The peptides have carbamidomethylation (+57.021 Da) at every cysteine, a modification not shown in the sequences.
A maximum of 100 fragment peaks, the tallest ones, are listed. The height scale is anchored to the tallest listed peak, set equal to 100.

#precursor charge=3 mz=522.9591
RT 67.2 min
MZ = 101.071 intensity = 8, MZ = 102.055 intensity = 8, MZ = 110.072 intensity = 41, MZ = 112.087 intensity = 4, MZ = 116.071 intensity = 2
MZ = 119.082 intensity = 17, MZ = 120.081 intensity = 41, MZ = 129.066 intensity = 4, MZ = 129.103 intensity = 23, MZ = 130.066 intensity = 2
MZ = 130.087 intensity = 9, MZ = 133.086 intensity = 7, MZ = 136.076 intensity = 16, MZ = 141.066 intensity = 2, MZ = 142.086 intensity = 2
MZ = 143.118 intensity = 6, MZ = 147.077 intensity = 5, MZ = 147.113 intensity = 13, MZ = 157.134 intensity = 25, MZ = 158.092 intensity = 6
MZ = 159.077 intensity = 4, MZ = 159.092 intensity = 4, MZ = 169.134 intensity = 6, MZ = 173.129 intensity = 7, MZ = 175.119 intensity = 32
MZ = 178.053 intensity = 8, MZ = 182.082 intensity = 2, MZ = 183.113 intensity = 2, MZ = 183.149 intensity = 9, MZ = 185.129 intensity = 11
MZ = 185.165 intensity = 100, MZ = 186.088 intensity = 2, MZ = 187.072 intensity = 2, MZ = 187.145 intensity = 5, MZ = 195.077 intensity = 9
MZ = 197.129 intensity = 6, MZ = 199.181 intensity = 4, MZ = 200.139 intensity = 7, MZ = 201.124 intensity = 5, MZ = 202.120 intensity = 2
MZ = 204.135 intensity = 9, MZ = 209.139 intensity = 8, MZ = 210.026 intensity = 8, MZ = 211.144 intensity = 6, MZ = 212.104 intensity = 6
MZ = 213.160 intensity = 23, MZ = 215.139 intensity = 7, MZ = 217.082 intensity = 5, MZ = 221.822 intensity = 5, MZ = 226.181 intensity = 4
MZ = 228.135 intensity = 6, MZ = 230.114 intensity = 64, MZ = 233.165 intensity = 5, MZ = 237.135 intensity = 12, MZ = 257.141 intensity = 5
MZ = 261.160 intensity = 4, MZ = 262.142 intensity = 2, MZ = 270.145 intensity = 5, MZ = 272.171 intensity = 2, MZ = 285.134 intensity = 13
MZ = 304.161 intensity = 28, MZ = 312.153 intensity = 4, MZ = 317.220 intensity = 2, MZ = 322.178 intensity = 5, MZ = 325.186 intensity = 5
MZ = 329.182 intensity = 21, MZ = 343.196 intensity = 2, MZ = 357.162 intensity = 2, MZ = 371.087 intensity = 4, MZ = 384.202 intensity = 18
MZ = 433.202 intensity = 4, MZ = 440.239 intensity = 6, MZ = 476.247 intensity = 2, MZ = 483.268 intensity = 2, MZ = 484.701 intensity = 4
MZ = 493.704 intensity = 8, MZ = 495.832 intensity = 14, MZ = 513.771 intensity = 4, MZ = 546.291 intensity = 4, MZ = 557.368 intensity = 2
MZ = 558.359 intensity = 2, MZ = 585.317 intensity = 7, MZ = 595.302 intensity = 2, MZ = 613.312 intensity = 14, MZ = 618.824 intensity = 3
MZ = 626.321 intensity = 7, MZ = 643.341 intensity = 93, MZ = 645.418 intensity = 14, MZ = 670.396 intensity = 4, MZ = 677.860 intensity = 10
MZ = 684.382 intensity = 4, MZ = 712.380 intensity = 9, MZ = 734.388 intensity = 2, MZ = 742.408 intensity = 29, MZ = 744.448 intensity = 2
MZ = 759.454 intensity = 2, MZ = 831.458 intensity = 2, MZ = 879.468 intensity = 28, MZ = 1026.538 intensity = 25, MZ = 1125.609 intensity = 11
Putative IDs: {"VITQVFHVPLEER": "very strong"}
Modified residues: none
Molecular formula: C72H115N19O20
Precursor mass error: -0.7 ppm
Matched intensity: 68%
Backbone bonds with an ion: 10 of 12
Protein: Vigilin (HDLBP, Q00341)
Species: Homo sapiens
Neutral mass: 1565.855 Da
Order not fixed by the main ion series: V1-I2, T3-Q4
Ions assigned: 101.071 -> Q immonium, 102.055 -> E immonium, 110.072 -> H immonium, 112.087 -> R-NH3 immonium, 120.081 -> F immonium, 158.092 -> y1-NH3, 169.134 -> int(VP-CO), 175.119 -> y1, 183.149 -> int(PL-CO), 185.165 -> a2, 187.145 -> int(IT-CO), 197.129 -> int(VP), 200.139 -> int(QV-CO), 202.120 -> int(TQ-CO), 209.139 -> int(HV-CO), 211.144 -> int(PL), 212.104 -> int(TQ-H2O), 213.160 -> b2, 215.139 -> int(IT), 228.135 -> int(QV), 230.114 -> int(TQ), 237.135 -> int(HV), 257.141 -> int(FH-CO), 285.134 -> int(FH), 304.161 -> y2, 322.178 -> y5^2+, 325.186 -> int(ITQ-H2O), 329.182 -> int(TQV), 343.196 -> int(ITQ), 384.202 -> int(VFH), 433.202 -> y3, 440.239 -> y7^2+, 513.771 -> y8^2+, 546.291 -> y4, 618.824 -> y10-NH3^2+, 626.321 -> y5-NH3, 643.341 -> y5, 670.396 -> b6-H2O, 677.860 -> y11^2+, 742.408 -> y6, 879.468 -> y7, 1026.538 -> y8, 1125.609 -> y9

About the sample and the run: The sample comes from Homo sapiens. Peptide fragmentation: HCD.